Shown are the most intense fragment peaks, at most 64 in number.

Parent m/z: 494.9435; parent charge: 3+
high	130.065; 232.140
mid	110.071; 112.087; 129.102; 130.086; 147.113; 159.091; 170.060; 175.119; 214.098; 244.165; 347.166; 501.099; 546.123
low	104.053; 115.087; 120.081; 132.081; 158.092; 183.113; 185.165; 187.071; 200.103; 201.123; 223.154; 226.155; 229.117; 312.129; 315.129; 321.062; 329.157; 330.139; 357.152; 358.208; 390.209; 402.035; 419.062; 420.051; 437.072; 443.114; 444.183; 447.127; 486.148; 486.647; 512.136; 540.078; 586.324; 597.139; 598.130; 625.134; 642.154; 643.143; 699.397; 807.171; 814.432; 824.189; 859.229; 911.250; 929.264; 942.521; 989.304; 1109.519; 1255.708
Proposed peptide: IDAQIKDIVENPK, very likely
Molecular formula: C65H111N17O22; Precursor mass error: -0.2 ppm; Explained intensity: 16%; Backbone bonds with an ion: 8 of 12; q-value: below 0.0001; Source protein: Lipoprotein (BG04_1987, A0A0B6ABJ7); Location: 167-179; Taxon: Priestia megaterium; Residues the ladder does not order: I1-D2, A3-I5, V9-E10
Annotation: y1 147.113, y2 244.165, y3 358.208, y5 586.324, y6 699.397, y7 814.432, y8 942.521, b2 229.117, y1-H2O 129.102, y1-NH3 130.086, y2-H2O 226.155, a2 201.123

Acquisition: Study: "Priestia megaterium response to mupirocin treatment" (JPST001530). Organism of origin: Priestia megaterium NBRC 15308 = ATCC 14581. The sample: strain: NBRC 15308 (ATCC 14581). The sample was digested using trypsin. Instrument = Q Exactive.